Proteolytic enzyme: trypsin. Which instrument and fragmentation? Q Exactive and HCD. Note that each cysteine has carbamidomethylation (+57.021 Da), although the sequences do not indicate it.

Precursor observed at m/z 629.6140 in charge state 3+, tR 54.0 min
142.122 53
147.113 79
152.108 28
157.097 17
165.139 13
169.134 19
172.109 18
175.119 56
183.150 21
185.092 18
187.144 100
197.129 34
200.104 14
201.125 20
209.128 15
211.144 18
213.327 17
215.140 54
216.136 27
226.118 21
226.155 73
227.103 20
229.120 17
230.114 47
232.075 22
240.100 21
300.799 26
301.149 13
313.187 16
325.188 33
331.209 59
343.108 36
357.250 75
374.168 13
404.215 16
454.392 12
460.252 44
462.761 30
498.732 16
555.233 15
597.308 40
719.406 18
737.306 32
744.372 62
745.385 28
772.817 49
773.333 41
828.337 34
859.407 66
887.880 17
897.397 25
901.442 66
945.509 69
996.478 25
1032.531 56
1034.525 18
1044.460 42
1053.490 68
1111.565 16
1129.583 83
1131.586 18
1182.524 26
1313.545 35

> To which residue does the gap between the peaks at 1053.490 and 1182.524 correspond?
Gap of 129.034 observed, consistent with residue mass 129.043 for glutamate (E).

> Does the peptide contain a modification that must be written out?
No, nothing to report.

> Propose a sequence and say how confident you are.
LTQACMEGHDFHEGVR [99%]

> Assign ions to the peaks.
{"y1": 175.119, "y3": 331.209, "y4": 460.252, "y5": 597.308, "y6": 744.372, "y7": 859.407, "y8": 996.478, "y8++": 498.732, "y9": 1053.490, "y10": 1182.524, "y11": 1313.545, "y12++": 737.306, "y13++": 772.817, "b2": 215.140, "y14-NH3++": 828.337, "b2-H2O": 197.129, "b3-H2O": 325.188, "a2": 187.144, "int(TQA)": 301.149}
Likely co-fragmented peptide: KPSPEFSQPLK [z=2] - y1 147.113, b2 226.155, b3 313.187, y3 357.250, y6 719.406, b8 901.442, y8 945.509, y9 1032.531, y10 1129.583